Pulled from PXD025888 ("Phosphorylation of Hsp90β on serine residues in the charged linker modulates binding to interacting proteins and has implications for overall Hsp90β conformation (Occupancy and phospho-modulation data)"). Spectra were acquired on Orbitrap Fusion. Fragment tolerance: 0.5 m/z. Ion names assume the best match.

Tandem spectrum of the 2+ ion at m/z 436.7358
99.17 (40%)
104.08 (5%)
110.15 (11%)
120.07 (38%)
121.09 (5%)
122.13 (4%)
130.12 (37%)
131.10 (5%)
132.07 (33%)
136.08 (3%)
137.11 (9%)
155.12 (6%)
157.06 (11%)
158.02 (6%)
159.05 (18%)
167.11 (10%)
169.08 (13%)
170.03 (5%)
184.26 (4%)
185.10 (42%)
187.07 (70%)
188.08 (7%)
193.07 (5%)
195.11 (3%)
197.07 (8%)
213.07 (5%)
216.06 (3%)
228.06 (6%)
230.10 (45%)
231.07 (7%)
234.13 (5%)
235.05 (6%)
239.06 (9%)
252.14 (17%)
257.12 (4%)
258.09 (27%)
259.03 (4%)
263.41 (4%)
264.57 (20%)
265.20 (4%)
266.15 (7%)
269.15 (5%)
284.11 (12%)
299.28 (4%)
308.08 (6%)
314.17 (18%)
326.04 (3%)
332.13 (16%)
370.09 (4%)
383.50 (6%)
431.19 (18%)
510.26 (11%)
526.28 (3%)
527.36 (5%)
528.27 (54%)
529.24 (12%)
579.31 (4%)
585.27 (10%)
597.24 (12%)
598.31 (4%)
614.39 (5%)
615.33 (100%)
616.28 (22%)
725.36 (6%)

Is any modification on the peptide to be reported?
Yes, a heavy SILAC label on R7.

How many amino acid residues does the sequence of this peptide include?
The peptide has 7 residues.

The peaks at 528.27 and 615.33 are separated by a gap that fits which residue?
It works out to 87.06, which fits serine (S) (residue mass 87.03).

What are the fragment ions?
- y1, 185.10
- y2, 332.13
- y3, 431.19
- y4, 528.27
- y4^2, 264.57
- y5, 615.33
- b2, 258.09
- y1-H2O, 167.11
- y2-H2O, 314.17
- y4-H2O, 510.26
- y5-H2O, 597.24
- a2, 230.10
- imm. F, 120.07
- imm. W, 159.05
- y4 iso1, 529.24
- y5 iso1, 616.28

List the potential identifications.
AWSPVFR(+10.01)
Confidence in the match: 99%

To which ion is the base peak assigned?
The signal at m/z 615.33 corresponds to y5, namely the last 5 residues (SPVFR), charge 1+.

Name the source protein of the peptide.
Translation initiation factor eIF2B subunit epsilon (EIF2B5, Q13144), residues 627 to 633.